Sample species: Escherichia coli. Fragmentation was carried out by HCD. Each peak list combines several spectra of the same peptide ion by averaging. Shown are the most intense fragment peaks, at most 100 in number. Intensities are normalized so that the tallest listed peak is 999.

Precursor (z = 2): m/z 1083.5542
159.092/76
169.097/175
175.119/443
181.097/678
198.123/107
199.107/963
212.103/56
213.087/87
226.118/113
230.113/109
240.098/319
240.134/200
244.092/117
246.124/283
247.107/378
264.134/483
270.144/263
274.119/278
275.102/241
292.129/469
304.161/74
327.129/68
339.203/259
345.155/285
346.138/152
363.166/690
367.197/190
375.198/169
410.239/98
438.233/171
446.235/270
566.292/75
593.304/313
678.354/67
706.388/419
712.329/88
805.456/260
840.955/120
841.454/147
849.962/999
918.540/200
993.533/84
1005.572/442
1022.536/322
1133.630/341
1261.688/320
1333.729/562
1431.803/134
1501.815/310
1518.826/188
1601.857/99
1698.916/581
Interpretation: QYAPM[+57.0215]SVAQQSLVLFAAER
Estimated confidence: very high
Not ruled out: none
Modified residues: carbamidomethylation on M5; Calculated mass: 2165.0939 Da; Bonds covered: 15 of 18; Protein's organism: Escherichia coli; Order not shown by the fragments: Q1-Y2, P4-M5, V7-A8
Fragment ions: 175.12 = y1, 304.16 = y2, 375.20 = y3, 446.24 = y4, 593.30 = y5, 706.39 = y6, 805.46 = y7, 918.54 = y8, 1005.57 = y9, 1133.63 = y10, 1261.69 = y11, 1431.80 = y13, 1518.83 = y14, 292.13 = b2, 363.17 = b3, 274.12 = b2-H2O, 275.10 = b2-NH3, 345.16 = b3-H2O, 346.14 = b3-NH3, 264.13 = a2, 169.10 = int(AP)